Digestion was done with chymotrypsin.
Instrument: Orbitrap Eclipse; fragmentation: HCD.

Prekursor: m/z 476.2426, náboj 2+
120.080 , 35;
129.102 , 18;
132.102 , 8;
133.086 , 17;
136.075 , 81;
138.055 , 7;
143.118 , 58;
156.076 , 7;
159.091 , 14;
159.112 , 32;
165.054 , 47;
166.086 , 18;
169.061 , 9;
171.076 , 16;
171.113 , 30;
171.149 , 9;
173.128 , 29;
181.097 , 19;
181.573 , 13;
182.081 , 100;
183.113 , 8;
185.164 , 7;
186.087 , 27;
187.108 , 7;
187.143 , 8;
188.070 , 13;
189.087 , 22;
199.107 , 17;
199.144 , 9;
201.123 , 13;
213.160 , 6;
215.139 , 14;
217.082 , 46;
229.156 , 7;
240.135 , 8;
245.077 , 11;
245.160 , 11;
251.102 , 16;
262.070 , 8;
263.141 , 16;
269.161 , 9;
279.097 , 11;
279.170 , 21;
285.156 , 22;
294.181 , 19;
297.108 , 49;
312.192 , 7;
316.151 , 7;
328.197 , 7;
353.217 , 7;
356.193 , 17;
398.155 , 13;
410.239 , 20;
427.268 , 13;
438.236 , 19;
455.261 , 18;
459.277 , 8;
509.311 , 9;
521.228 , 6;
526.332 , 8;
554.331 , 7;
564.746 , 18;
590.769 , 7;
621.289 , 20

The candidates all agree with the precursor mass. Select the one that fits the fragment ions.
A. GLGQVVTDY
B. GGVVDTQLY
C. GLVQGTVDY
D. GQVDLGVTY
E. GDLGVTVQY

GLGQVVTDY, candidate A. For the b and y ions, the match counts are 7 for A, 1 for B, 4 for C, 3 for D and 1 for E.

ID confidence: high, 98%
Ion assignments: [(136.075, "imm(Y)"), (143.118, "a2"), (171.113, "b2"), (182.081, "y1"), (279.097, "y2-H2O"), (285.156, "internal GQV"), (297.108, "y2"), (316.151, "internal VTD"), (328.197, "a4"), (356.193, "b4"), (398.155, "y3"), (427.268, "a5"), (438.236, "b5-NH3"), (455.261, "b5"), (526.332, "a6"), (554.331, "b6")]